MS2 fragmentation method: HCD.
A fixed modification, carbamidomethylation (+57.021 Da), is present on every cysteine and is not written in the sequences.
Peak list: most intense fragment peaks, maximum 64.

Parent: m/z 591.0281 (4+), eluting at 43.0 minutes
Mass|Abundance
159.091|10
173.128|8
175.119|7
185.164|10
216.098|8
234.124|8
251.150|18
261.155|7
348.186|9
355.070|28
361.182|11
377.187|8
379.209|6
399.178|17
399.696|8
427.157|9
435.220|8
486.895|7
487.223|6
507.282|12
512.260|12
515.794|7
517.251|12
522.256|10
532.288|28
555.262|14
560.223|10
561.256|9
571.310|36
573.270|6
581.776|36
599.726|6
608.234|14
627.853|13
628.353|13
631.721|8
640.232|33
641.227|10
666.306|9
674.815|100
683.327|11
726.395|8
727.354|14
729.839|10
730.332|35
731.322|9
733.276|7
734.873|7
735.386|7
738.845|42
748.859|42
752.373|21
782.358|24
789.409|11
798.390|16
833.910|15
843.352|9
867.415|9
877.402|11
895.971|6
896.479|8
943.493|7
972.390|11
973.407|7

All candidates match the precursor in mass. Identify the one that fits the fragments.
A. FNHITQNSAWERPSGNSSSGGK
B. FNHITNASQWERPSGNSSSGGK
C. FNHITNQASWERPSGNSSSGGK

Choose B, FNHITNASQWERPSGNSSSGGK. Matched fragment ions of the b and y series: 10 for A, 15 for B and 11 for C.

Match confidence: confident, 99%
Labelled peaks:
mz,ion
674.815,y13^2
738.845,y14^2
581.776,y12^2
730.332,y14-NH3^2
782.358,y15^2
251.150,internal HI
399.178,b3
798.390,b7
727.354,b6
517.251,y11^2
512.260,b4
877.402,y10
729.839,y14-H2O^2
522.256,y6
159.091,imm. W
666.306,y13-NH3^2
867.415,b8-H2O
348.186,y4
216.098,internal TN
399.696,b7^2
435.220,y5
234.124,a2
261.155,y3
573.270,y12-NH3^2